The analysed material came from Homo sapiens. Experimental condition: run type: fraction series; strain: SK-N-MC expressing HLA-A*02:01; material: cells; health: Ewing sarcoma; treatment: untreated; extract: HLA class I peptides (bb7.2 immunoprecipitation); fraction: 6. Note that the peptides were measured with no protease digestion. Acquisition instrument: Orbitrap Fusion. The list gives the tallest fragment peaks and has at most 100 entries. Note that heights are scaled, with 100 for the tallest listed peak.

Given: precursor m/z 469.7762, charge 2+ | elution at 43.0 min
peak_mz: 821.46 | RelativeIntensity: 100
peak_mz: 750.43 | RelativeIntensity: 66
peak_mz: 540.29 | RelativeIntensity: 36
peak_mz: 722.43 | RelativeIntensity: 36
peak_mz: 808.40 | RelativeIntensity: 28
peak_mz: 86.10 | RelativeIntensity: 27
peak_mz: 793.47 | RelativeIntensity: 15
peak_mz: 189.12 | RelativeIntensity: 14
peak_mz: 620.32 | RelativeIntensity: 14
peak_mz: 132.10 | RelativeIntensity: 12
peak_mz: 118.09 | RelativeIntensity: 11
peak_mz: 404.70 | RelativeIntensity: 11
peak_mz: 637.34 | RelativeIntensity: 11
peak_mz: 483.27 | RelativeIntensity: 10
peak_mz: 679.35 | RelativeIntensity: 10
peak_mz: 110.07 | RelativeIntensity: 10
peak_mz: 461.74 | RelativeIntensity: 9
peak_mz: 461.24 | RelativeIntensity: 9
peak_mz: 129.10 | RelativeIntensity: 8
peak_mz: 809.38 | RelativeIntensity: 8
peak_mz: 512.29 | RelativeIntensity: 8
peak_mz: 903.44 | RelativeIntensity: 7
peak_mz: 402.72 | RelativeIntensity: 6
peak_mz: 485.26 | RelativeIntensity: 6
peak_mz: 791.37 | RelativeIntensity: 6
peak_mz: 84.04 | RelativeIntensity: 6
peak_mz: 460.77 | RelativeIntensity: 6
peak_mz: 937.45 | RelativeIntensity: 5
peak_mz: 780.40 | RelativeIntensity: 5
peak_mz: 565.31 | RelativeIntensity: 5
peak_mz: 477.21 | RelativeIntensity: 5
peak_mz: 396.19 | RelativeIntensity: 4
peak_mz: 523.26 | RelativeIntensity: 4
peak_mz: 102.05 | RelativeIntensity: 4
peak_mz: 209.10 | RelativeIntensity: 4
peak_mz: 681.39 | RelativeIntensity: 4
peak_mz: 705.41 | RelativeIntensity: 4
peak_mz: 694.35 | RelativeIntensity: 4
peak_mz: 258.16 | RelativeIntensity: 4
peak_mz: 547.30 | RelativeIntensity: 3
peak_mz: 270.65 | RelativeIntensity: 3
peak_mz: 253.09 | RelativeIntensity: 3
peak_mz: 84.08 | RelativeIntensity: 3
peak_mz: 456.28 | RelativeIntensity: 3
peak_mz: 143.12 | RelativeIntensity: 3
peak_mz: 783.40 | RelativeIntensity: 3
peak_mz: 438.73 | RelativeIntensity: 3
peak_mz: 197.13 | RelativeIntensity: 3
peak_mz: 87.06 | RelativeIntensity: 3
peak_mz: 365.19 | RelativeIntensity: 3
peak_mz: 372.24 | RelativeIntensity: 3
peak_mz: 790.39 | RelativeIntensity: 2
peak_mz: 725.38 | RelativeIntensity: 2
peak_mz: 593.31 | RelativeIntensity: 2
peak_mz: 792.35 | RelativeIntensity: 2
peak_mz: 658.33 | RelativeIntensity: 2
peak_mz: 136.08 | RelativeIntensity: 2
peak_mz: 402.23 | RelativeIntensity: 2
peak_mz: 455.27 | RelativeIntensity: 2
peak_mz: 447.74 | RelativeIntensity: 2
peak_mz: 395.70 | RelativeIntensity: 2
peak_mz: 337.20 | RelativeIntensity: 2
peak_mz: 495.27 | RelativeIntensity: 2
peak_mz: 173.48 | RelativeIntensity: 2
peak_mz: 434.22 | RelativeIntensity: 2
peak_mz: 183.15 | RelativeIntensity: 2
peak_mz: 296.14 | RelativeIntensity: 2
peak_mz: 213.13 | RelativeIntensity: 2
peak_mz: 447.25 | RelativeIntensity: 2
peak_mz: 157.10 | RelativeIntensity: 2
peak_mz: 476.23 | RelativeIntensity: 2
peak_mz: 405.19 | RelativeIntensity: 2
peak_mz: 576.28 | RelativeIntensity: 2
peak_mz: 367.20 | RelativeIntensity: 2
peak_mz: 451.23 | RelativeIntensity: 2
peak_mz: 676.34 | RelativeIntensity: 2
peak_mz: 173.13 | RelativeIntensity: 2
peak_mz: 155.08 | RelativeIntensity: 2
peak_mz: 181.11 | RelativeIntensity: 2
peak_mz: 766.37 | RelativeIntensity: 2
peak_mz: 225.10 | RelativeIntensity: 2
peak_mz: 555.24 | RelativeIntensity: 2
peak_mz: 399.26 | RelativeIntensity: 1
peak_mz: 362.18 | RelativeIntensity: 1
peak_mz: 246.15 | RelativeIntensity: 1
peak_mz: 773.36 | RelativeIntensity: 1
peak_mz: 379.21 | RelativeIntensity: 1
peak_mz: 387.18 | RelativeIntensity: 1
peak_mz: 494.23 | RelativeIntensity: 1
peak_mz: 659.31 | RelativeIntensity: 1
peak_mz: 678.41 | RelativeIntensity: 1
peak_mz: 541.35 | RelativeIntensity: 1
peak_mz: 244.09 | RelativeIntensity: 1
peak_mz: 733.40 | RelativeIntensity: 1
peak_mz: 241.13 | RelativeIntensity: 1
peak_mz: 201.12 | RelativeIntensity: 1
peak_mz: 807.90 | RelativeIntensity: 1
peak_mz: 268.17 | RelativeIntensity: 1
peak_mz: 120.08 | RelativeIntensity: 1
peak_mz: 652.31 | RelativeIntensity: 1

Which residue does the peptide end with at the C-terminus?
Valine, symbol V.

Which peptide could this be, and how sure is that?
RTPQGPLAV
Match confidence: near certain, 99%

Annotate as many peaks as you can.
* 84.04 = immonium Q-NH3
* 86.10 = immonium L/I
* 118.09 = y1
* 155.08 = int GP
* 189.12 = y2
* 241.13 = b2-NH3
* 258.16 = b2
* 268.17 = int GPL
* 270.65 = b5++
* 337.20 = b3-H2O
* 367.20 = b7-NH3++
* 399.26 = y4
* 402.23 = b8-H2O++
* 402.72 = b8-NH3++
* 455.27 = a4
* 456.28 = y5
* 460.77 = precursor-H2O++
* 483.27 = b4
* 512.29 = a5
* 523.26 = b5-NH3
* 540.29 = b5
* 620.32 = b6-NH3
* 637.34 = b6
* 681.39 = y7
* 722.43 = a7
* 733.40 = b7-NH3
* 750.43 = b7
* 793.47 = a8
* 821.46 = b8

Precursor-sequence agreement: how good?
The theoretical m/z is 469.7745, which gives an error of +3.5 ppm.